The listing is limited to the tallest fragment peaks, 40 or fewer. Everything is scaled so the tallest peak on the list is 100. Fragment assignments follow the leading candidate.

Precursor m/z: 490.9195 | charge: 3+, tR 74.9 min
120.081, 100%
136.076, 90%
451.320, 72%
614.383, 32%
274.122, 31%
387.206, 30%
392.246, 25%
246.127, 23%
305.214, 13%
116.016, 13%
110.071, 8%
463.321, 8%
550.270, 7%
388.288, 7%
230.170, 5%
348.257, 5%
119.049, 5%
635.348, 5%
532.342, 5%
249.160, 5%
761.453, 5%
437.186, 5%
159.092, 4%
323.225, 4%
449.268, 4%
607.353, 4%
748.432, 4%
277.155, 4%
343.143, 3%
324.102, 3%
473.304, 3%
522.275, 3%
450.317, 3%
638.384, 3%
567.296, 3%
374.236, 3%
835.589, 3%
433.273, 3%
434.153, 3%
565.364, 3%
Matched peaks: 451.320 y1, 614.383 y2, 761.453 y3, 274.122 b2, 387.206 b3, 550.270 b4, 246.127 a2, 522.275 a4, 249.160 internal LY-CO, 277.155 internal LY, 324.102 internal YC[Carbamidomethyl], 437.186 internal LYC[Carbamidomethyl], 120.081 imm F, 136.076 imm Y, 305.214 intact tag
Peptide matches: {"C[Carbamidomethyl]ILYC[Carbamidomethyl]FYK[TMTpro]": "very high"}
Mods: carbamidomethylation on C1, carbamidomethylation on C5 and a TMTpro tag on K8 | Formula: C63[13C]7H104N12[15N]2O16S2 | Explained intensity: 76% | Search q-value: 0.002 | Measured neutral mass: 1469.737 Da

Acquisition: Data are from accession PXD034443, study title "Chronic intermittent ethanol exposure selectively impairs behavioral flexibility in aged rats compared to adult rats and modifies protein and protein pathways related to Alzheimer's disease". The sample was obtained from Rattus norvegicus. The sample: material: hippocampus; time: young adult (8 weeks old at start); tmt mix: ethanol gavage and water gavage rats; fraction: 12. Peptides were produced with trypsin as the protease. Note that the instrument was Q Exactive HF.